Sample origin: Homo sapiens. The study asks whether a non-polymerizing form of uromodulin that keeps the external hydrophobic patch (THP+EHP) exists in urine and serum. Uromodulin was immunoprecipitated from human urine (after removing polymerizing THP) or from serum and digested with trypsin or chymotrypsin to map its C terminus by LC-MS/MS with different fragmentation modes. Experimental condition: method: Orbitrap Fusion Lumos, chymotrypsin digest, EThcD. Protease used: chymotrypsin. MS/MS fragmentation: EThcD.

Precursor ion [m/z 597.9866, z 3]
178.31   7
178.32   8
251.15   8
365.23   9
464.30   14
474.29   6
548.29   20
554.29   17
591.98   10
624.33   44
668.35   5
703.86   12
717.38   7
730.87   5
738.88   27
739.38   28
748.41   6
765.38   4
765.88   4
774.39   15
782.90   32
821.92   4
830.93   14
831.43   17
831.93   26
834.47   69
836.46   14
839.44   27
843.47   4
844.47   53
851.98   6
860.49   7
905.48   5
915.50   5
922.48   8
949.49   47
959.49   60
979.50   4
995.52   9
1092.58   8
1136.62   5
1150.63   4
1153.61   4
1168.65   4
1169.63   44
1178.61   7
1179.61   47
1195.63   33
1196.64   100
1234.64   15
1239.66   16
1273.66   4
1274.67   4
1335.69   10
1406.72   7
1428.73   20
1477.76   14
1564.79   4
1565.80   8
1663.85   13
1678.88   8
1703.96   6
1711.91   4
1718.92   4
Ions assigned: b(2) = 251.15; c(3) = 365.23; c(4) = 464.30; y(5) = 474.29; prec-H2O 3+ = 591.98; c(5) = 624.33; c(11) 2+ = 668.35; c(12) 2+ = 703.86; b(13) 2+ = 730.87; c(13) 2+ = 739.38; b(14)-H2O 2+ = 765.38; b(14)-H2O 2+ iso1 = 765.88; b(14) 2+ = 774.39; c(14) 2+ = 782.90; b(15)-H2O 2+ = 821.92; b(15) 2+ = 830.93; b(15) 2+ iso1 = 831.43; z(15) 2+ = 831.93; c(7) = 834.47; c(15) 2+ = 839.44; z(8) = 844.47; y(8) = 860.49; c(8) = 949.49; z(9) = 959.49; z(11) = 1169.63; c(10) = 1234.64; c(11) = 1335.69; c(12) = 1406.72; z(13) = 1428.73; c(13) = 1477.76; c(14) = 1564.79; z(15)+H = 1663.85
Rank 1: IHPVC[Carbamidomethyl]LPDRETAASLL
Confidence: confident
Competing matches: none close
Chemical formula: C78H130N22O24S
Mass error: +1.7 ppm
Bonds covered: 13 of 15
Organism: Homo sapiens
Precursor neutral mass: 1790.938 Da